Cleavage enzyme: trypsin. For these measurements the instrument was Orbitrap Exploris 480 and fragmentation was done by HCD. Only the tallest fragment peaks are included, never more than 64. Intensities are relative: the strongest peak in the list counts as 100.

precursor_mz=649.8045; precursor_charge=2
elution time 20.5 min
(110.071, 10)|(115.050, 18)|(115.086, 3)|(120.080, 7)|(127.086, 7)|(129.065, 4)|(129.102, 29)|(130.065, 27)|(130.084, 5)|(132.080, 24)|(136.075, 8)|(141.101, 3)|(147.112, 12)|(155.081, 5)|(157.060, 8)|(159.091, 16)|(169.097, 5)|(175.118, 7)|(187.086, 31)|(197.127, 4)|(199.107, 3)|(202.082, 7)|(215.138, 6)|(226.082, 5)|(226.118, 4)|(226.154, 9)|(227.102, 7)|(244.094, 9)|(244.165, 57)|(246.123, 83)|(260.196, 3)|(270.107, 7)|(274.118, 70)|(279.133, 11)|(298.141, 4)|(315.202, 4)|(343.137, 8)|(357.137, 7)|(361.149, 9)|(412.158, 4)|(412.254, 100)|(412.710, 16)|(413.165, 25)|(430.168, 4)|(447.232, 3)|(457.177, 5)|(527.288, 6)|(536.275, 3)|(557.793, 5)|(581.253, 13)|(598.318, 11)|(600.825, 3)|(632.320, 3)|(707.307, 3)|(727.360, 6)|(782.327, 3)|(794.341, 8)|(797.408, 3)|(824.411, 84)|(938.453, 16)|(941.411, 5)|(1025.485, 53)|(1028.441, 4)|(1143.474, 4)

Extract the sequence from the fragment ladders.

A precursor at m/z 649.8045 with charge 2+ means a neutral mass of 1297.594 Da.

y ladder, starting at 19.018 for water plus a proton, read from the C-terminus:
y1 147.112: +128.094 = K
y2 244.165: +97.053 = P
y3 315.202: +71.037 = A
y4 412.254: +97.052 = P
y(n) 598.318: +186.064 = possibly W, or A + D, or E + G (order not shown)
y(n) 727.360: +129.042 = E
y(n) 824.411: +97.051 = P
y(n) 938.453: +114.042 = N
y(n) 1025.485: +87.032 = S
Gap from the last y ion to MH+: 273.12 = possibly C(+57.02) + L/I, or S + W (order not shown)

The b series is read from the N-terminus and starts from a proton (1.007):
b2 274.118: +273.111 = possibly C(+57.02) + L/I, or S + W (order not shown)
b3 361.149: +87.031 = S

Reading, N- to C-terminus: (273.111 Da)SNPE(186.064 Da)PAPK (unresolved stretches are given as masses).

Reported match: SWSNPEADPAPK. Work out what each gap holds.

- SW: calculated 273.111, observed 273.111
- AD: calculated 186.064, observed 186.064
Peptide mass: 1297.594 Da (calculated).

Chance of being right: 99%
Ion assignments:
412.254	y4
824.411	y8
246.123	a2
274.118	b2
244.165	y2
1025.485	y10
129.102	y1-H2O
413.165	internal-PEAD
159.091	immonium W
938.453	y9
412.710	y8^2
581.253	internal-PEADPA
147.112	y1
598.318	y6
226.154	y2-H2O
361.149	b3
343.137	b3-H2O
202.082	internal-SN
227.102	internal-PE
727.360	y7
457.177	b4-H2O
130.084	y1-NH3
169.097	internal-PA
315.202	y3
298.141	internal-PEA
199.107	internal-PE-CO
141.101	internal-PA-CO